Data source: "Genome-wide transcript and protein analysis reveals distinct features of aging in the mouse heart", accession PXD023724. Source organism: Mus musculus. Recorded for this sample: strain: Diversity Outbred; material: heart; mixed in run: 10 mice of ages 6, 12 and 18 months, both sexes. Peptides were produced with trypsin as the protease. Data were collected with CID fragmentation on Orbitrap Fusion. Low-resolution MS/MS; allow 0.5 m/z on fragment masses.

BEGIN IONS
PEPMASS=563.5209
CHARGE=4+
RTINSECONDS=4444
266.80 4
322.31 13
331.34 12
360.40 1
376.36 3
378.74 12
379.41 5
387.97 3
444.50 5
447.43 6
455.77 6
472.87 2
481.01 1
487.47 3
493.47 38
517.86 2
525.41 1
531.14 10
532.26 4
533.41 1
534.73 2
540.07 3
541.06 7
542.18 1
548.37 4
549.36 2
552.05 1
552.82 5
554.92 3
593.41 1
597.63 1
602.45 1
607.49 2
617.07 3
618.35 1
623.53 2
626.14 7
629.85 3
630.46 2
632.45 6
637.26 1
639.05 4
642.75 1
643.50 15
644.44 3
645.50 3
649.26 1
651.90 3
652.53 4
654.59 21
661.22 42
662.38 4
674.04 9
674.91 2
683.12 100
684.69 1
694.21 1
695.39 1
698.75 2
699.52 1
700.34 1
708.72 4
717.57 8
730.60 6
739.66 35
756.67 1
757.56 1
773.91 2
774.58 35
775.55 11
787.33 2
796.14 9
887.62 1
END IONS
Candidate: [TMT6plex]-GC[Carbamidomethyl]ITIIGGGDTATC[Carbamidomethyl]C[Carbamidomethyl]AK[TMT6plex] plus a calcium ion in place of two protons (+37.947 Da), site not determined
Confidence in the match: fairly confident
Competing matches: -
Taxon: Mus musculus
Measured neutral mass: 2250.054 Da
Fragment assignments: b4++ (331.34), y1 (376.36), b4-H2O (643.50), b4-H2O M+1 (644.44), y10++ (654.59), b4 (661.22), b4 M+1 (662.38), y11-H2O++ (674.04), y11++ (683.12), y12++ (739.66), b5 (774.58), b5 M+1 (775.55), y13++ (796.14)